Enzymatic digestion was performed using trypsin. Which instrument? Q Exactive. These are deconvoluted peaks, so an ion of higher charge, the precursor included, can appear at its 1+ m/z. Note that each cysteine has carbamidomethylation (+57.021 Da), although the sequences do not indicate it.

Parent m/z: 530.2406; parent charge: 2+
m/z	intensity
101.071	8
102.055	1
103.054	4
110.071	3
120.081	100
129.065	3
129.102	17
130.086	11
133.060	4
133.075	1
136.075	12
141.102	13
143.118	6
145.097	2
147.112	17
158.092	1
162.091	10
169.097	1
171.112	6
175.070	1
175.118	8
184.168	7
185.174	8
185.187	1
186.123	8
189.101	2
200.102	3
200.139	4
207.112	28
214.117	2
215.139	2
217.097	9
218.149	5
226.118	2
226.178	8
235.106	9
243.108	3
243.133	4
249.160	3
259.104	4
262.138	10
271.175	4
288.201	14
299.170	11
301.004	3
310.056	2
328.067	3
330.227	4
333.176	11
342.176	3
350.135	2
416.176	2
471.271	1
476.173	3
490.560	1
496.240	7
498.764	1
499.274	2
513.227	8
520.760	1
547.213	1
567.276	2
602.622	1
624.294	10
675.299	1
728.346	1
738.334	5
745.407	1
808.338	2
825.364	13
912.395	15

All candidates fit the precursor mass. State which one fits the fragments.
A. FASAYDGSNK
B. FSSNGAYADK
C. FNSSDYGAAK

Option B: FSSNGAYADK. Per candidate, the matched b and y ions number 2 for A, 10 for B and 4 for C.

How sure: 99%
Interpreted peaks:
101.071	internal GA-CO
120.081	imm F
129.065	internal GA
129.102	y1-H2O
130.086	y1-NH3
136.075	imm Y
147.112	y1
175.070	internal SS
207.112	a2
217.097	b2-H2O
235.106	b2
243.108	internal NGA
259.104	internal SNG
262.138	y2
333.176	y3
476.173	b5-NH3
496.240	y4
547.213	b6-NH3
567.276	y5
624.294	y6
738.334	y7
808.338	y8-NH3
825.364	y8
912.395	y9